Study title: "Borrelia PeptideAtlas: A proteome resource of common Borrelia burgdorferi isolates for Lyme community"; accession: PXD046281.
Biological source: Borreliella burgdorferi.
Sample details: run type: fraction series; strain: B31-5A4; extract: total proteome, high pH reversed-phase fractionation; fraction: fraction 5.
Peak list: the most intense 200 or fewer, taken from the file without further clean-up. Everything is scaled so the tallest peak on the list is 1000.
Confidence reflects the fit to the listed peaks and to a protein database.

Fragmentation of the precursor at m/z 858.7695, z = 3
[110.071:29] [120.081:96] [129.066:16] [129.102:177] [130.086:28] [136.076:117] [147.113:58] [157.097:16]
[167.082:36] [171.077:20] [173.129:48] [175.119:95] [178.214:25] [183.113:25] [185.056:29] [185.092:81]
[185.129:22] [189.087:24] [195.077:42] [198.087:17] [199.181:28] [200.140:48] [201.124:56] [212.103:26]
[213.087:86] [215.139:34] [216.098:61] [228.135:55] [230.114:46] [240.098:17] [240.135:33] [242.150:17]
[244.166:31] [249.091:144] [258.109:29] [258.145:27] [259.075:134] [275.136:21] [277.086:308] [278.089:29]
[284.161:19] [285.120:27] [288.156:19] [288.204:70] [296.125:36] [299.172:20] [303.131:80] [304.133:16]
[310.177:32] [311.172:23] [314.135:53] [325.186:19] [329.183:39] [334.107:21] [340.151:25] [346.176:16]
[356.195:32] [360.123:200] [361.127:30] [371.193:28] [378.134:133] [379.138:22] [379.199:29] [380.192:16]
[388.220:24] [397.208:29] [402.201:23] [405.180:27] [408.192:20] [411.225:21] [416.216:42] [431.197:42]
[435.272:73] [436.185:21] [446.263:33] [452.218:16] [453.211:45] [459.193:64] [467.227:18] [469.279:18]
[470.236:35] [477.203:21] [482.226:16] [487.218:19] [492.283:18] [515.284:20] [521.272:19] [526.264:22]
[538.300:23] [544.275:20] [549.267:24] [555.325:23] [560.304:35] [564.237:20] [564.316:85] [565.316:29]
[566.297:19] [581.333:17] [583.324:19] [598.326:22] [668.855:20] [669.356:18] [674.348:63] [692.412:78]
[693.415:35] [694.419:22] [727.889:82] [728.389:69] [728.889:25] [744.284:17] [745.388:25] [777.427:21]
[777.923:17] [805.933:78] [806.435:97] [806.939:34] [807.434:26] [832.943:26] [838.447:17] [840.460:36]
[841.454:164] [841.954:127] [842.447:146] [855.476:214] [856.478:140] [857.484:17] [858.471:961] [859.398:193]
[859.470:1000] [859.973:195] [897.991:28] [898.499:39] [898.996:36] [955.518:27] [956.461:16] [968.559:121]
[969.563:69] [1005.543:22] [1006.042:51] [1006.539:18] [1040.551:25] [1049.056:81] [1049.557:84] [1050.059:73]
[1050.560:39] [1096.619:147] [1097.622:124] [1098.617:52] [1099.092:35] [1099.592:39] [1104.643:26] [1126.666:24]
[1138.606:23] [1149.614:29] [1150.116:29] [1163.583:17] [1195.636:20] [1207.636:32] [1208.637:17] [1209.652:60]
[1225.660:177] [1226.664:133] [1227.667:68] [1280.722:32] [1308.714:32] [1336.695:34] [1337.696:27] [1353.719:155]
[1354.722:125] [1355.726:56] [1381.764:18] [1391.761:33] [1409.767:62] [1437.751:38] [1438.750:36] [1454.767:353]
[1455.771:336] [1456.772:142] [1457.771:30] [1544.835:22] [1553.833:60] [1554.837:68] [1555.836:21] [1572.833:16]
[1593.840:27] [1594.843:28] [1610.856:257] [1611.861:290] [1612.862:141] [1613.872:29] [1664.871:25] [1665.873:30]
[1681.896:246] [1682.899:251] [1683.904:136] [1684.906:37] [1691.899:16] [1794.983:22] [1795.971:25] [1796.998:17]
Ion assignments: 120.081 [imm. F]; 129.066 [int. AG]; 129.102 [int. GV-CO]; 136.076 [imm. Y]; 157.097 [int. GV]; 171.077 [int. ST-H2O]; 173.129 [int. TV-CO]; 175.119 [y1]; 183.113 [int. TV-H2O]; 185.129 [int. IA]; 189.087 [int. ST]; 198.087 [int. TN-H2O]; 200.140 [int. NI-CO]; 201.124 [int. TV]; 212.103 [int. TQ-H2O]; 213.087 [b2-CH4SO]; 216.098 [int. TN]; 228.135 [int. NI]; 230.114 [int. TQ]; 240.098 [int. QE-H2O]; 240.135 [int. KE-H2O]; 242.150 [int. QI]; 249.091 [a2]; 258.109 [int. QE]; 258.145 [int. KE]; 259.075 [b2-H2O]; 277.086 [b2]; 278.089 [b2 iso1]; 285.120 [int. STN-H2O]; 288.156 [int. TVS]; 288.204 [y2]; 299.172 [int. NIA]; 303.131 [int. STN]; 304.133 [int. STN iso1]; 311.172 [int. TNI-H2O]; 314.135 [b3-CH4SO]; 329.183 [int. TNI]; 356.195 [int. NIAG]; 360.123 [b3-H2O]; 361.127 [b3-H2O iso1]; 371.193 [int. EQI]; 378.134 [b3]; 379.138 [b3 iso1]; 402.201 [int. VSTN]; 416.216 [int. STNI]; 435.272 [y3]; 459.193 [b4-H2O]; 477.203 [b4]; 487.218 [int. TQEQ]; 564.237 [b5]; 564.316 [y4]; 565.316 [y4 iso1]; 668.855 [y10-NH3++]; 669.356 [y10-NH3++ iso1]; 692.412 [y5]; 693.415 [y5 iso1]; 694.419 [y5 iso2]; 727.889 [y11++]; 728.389 [y11++ iso1]; 728.889 [y11++ iso2]; 777.427 [y12++]; 777.923 [y12++ iso1]; 805.933 [y13++]; 806.435 [y13++ iso1]; 806.939 [y13++ iso2]; 807.434 [y13++ iso3]; 832.943 [y14-NH3++]; 838.447 [y6-NH3]; 841.454 [y14++]; 841.954 [y14++ iso1]; 842.447 [y14++ iso2]; 855.476 [y6]; 856.478 [y6 iso1]; 857.484 [y6 iso2]; 897.991 [y15++]; 898.499 [y15++ iso1]; 898.996 [y15++ iso2]; 956.461 [b10-CH4SO]; 968.559 [y7]; 969.563 [y7 iso1]; 1005.543 [y17++]; 1006.042 [y17++ iso1]; 1006.539 [y17++ iso2]; 1040.551 [y18-NH3++]; 1049.056 [y18++]; 1049.557 [y18++ iso1]; 1050.059 [y18++ iso2]; 1050.560 [y18++ iso3]; 1096.619 [y8]; 1097.622 [y8 iso1]; 1098.617 [y8 iso2]; 1225.660 [y9]; 1226.664 [y9 iso1]; 1227.667 [y9 iso2]; 1336.695 [y10-NH3]; 1337.696 [y10-NH3 iso1]; 1353.719 [y10]; 1354.722 [y10 iso1]; 1355.726 [y10 iso2]; 1437.751 [y11-NH3]; 1438.750 [y11-NH3 iso1]; 1454.767 [y11]; 1455.771 [y11 iso1]; 1456.772 [y11 iso2]; 1457.771 [y11 iso3]; 1553.833 [y12]; 1554.837 [y12 iso1]; 1555.836 [y12 iso2]; 1593.840 [y13-NH3]; 1594.843 [y13-NH3 iso1]; 1610.856 [y13]; 1611.861 [y13 iso1]; 1612.862 [y13 iso2]; 1613.872 [y13 iso3]; 1664.871 [y14-NH3]; 1665.873 [y14-NH3 iso1]; 1681.896 [y14]; 1682.899 [y14 iso1]; 1683.904 [y14 iso2]; 1684.906 [y14 iso3]; 1794.983 [y15]; 1795.971 [y15 iso1]; 1796.998 [y15 iso2]
Peptide candidates:
* M[Oxidation]ETVSTNIAGVTQEQIYKEFIR selected as M+1 (highly likely, 85%)
* M[Oxidation]ETVSTN[Deamidated]IAGVTQEQIYKEFIR (less likely, 5%)
Modified residues: oxidation on M1; Order taken from the database: M1-E2, T6-N7